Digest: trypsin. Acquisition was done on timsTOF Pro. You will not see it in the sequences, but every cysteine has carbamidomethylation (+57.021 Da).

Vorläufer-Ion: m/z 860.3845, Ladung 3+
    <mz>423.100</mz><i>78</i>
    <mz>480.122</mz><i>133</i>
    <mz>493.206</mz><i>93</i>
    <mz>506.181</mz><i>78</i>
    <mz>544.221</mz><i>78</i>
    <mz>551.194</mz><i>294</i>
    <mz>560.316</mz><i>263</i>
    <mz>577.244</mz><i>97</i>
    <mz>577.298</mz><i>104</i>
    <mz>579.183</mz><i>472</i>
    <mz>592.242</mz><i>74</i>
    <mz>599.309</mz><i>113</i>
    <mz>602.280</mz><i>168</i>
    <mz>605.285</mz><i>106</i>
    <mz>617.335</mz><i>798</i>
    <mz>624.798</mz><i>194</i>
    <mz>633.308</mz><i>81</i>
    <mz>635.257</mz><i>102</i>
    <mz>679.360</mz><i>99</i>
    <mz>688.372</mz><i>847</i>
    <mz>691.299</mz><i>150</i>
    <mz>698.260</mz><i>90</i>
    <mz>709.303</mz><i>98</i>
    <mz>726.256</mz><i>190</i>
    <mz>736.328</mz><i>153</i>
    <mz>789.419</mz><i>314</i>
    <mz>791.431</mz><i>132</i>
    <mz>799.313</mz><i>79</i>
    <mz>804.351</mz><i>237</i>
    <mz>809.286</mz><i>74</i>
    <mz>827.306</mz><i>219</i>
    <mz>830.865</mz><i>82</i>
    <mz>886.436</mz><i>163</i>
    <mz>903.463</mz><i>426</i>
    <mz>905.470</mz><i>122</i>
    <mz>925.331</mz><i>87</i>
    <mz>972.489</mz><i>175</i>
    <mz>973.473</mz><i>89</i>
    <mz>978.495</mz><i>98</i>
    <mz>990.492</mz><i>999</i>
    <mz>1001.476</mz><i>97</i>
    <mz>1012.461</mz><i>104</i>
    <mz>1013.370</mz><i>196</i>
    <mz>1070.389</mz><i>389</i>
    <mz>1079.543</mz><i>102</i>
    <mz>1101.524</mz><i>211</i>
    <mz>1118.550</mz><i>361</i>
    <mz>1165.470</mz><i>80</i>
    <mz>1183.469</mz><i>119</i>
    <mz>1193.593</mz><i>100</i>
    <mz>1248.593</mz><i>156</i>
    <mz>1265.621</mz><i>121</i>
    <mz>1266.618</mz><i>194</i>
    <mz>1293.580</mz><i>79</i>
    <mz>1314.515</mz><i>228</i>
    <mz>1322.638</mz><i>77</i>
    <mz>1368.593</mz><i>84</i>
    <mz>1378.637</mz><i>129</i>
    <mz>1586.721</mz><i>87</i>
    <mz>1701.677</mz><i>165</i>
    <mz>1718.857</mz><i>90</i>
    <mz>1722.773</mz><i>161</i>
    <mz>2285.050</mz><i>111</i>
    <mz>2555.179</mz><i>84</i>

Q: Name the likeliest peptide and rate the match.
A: DCM[+15.9949]GVFTDAGLMFQSNTAGGTNIR
How sure: very strong, 99%

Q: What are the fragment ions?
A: {"423.100": "b3", "480.122": "b4", "551.194": "a5", "560.316": "y5", "579.183": "b5", "617.335": "y6", "624.798": "y12-NH3 2+", "633.308": "y12 2+", "688.372": "y7", "698.260": "a6", "726.256": "b6", "789.419": "y8", "799.313": "a7", "827.306": "b7", "886.436": "y9-NH3", "903.463": "y9", "972.489": "y10-H2O", "973.473": "y10-NH3", "990.492": "y10", "1013.370": "b9", "1070.389": "b10", "1101.524": "y11-NH3", "1118.550": "y11", "1165.470": "b11-H2O", "1183.469": "b11", "1248.593": "y12-NH3", "1265.621": "y12", "1314.515": "b12"}

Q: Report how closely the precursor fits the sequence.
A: The calculated m/z equals 860.3823; accordingly, the error equals +2.6 ppm.

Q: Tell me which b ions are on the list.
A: b3, b4, b5, b6, b7, b9, b10, b11 and b12.